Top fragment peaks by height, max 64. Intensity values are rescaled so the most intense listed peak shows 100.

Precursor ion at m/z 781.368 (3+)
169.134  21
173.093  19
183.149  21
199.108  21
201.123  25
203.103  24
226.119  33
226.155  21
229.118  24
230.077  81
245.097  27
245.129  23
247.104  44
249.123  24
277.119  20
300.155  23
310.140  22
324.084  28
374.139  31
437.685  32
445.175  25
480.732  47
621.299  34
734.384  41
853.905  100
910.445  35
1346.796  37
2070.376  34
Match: M[+15.9949]PEAKADDIVGPVTHEIFENN
Estimated confidence: very likely
Lower-ranked matches: -
Chemical formula: C101H156N26O36S
Intensity explained: 53%
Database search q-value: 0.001
Protein: Insulin receptor (Insr, P15208)
Species: Mus musculus
Measured neutral mass: 2341.082 Da
Residues the ladder does not order: M1-P2, K5-D8, I9-E16, F18-E19
Assignments:
* 247.104 = y2
* 245.097 = b2
* 374.139 = b3
* 445.175 = b4
* 437.685 = b8(2+)
* 853.905 = b16(2+)
* 910.445 = b17(2+)
* 230.077 = y2-NH3
* 310.140 = b3-CH4SO
* 201.123 = int VT
* 229.118 = int DI
* 249.123 = int FE-CO
* 277.119 = int FE

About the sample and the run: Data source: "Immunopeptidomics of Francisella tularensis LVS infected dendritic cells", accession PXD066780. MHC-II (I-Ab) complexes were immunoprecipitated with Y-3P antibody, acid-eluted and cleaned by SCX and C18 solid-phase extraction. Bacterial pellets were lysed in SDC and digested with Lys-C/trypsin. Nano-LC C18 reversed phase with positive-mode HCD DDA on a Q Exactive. Prep note: protease digestion skipped. Note that the instrument was Q Exactive.